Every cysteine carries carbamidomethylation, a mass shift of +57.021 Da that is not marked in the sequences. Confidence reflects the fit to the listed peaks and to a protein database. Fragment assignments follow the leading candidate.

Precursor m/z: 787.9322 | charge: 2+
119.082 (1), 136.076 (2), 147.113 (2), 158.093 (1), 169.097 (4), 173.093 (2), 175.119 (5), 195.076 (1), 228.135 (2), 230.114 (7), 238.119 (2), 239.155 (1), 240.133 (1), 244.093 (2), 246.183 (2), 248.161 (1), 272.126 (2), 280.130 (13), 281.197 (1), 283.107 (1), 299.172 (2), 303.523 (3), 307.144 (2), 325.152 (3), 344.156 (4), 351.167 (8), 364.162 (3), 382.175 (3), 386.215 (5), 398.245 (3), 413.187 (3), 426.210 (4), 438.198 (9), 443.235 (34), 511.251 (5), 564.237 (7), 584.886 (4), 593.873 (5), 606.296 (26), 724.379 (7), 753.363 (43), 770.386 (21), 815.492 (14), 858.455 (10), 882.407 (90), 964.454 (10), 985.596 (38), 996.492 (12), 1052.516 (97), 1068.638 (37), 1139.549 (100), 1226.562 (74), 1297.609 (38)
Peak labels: y1 at 147.113, y2 at 246.183, y8 at 815.492, y10 at 985.596, b2 at 230.114, b3 at 344.156, y11-CH4SO at 1068.638
Sequence: TQNVM[+15.9949]AVTAVANIVK
Probability correct: 90%
PTMs: oxidation on M5
Formula: C67H119N19O22S
Mass error: +0.0 ppm
Matched intensity: 13%
Bonds covered: 6 of 14
Protein match: T-complex protein 1 subunit alpha (CHLRE_10g439100v5, A8IIP9)
Protein positions: 24-38
Taxon: Chlamydomonas reinhardtii
Residues the ladder does not order: T1-Q2, V4-M5, A6-V7, T8-I13

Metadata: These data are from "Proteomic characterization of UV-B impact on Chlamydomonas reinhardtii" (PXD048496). The sample material stems from Chlamydomonas reinhardtii. Cells disrupted with glass beads; membrane-enriched pellet solubilized in SDS/Laemmli, stacked in NuPAGE gel, in-gel trypsin digestion; nanoLC-MS/MS on a C18 column with 120-min gradient, Q Exactive HF, label-free. The sample: material: cells, membrane-enriched pellet; treatment: control (UV-B blocked); time: 16 h; medium: High Salt Medium. Digestion was done with trypsin. The measurements were made on Q Exactive HF.